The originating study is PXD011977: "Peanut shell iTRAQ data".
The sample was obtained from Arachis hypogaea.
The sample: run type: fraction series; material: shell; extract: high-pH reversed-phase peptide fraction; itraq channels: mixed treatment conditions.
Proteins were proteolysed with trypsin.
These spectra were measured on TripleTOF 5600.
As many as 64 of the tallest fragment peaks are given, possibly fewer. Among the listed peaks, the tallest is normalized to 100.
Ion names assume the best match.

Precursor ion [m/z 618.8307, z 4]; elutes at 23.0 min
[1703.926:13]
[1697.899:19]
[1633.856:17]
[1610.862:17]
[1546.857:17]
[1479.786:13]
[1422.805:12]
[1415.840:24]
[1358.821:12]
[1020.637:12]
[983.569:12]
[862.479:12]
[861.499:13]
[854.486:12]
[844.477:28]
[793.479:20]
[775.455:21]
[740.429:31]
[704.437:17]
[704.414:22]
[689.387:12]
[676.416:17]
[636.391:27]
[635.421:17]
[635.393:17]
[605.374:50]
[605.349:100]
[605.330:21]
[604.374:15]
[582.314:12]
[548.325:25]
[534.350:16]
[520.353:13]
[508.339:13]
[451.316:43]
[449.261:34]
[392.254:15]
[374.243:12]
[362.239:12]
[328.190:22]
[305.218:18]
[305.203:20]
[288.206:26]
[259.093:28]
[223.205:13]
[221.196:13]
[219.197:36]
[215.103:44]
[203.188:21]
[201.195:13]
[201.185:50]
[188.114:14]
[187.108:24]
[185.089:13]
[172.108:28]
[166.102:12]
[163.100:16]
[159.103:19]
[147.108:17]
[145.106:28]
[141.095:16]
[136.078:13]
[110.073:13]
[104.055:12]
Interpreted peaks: 451.316 y1 +K[iTRAQ8plex]; 1422.805 y9; 740.429 y10^2 +G; 1610.862 y11 +M; 1697.899 y12 +S; 449.261 b2 +[iTRAQ8plex]-SG; 548.325 b3 +V; 605.349 b4 +G; 704.414 b5 +V; 775.455 b6 +A; 862.479 b7 +S; 534.350 y2-64; 793.479 y4-17; 1546.857 y11-64; 844.477 b7-18; 104.055 imm M
First choice: [iTRAQ8plex]-SGVGVASMGVMRPELVM[Oxidation]K[iTRAQ8plex], fair; alternatively [iTRAQ8plex]-SGVGVASMGVM[Oxidation]RPELVMK[iTRAQ8plex], speculative; alternatively [iTRAQ8plex]-SGVGVASM[Oxidation]GVMRPELVMK[iTRAQ8plex], speculative